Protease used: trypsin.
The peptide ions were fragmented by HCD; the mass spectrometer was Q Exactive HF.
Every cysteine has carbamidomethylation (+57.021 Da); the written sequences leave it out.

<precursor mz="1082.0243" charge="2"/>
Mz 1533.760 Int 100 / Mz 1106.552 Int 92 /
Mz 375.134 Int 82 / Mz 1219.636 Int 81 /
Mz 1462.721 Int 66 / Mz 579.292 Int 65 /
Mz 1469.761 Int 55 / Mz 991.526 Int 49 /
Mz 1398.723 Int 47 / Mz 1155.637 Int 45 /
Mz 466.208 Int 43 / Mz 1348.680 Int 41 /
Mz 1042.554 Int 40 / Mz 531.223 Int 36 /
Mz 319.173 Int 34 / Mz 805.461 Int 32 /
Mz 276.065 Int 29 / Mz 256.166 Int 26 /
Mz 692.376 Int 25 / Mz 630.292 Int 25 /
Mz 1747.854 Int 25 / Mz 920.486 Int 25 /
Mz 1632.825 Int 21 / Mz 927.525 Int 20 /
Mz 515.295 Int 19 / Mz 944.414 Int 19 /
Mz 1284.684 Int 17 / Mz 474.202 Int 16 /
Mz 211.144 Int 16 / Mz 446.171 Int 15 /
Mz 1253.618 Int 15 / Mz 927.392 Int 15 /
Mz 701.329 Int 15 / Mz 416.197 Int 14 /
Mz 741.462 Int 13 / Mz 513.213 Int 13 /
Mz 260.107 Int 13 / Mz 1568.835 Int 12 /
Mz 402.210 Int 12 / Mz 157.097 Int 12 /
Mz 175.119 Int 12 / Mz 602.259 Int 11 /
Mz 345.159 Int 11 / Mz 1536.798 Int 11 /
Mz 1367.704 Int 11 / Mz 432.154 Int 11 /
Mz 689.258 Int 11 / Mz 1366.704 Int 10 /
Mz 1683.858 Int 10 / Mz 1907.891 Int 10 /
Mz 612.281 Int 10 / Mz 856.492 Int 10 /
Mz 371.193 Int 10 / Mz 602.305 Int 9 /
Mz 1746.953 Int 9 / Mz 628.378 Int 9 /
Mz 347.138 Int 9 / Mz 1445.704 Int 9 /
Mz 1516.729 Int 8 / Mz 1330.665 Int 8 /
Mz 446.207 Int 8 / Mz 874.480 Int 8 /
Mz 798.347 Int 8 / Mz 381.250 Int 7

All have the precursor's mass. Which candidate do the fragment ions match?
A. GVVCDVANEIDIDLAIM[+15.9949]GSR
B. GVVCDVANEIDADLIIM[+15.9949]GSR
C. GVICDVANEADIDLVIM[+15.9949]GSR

It's B: GVVCDVANEIDADLIIM[+15.9949]GSR. b and y ion matches: 20 for A, 23 for B and 5 for C.

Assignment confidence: 0.99
Annotation:
y1	175.119
y3	319.173
y4	466.208
y5	579.292
y6	692.376
y7	805.461
y8	920.486
y9	991.526
y10	1106.552
y11	1219.636
y12	1348.680
y13	1462.721
y14	1533.760
y15	1632.825
y16	1747.854
y17	1907.891
b2	157.097
b3	256.166
b4	416.197
b5	531.223
b6	630.292
b7	701.329
b9	944.414
y4-CH4SO	402.210
y5-CH4SO	515.295
y6-CH4SO	628.378
y7-CH4SO	741.462
y8-CH4SO	856.492
y9-CH4SO	927.525
y10-CH4SO	1042.554
y11-CH4SO	1155.637
y12-CH4SO	1284.684
y12-H2O	1330.665
y13-CH4SO	1398.723
y13-NH3	1445.704
y14-CH4SO	1469.761
y14-NH3	1516.729
y15-CH4SO	1568.835
y16-CH4SO	1683.858
b5-H2O	513.213
b6-H2O	612.281
b8-NH3	798.347
b9-NH3	927.392
VC internal	260.107
CD internal	276.065
VCD internal	375.134
CDVA internal	446.171
VVCD internal	474.202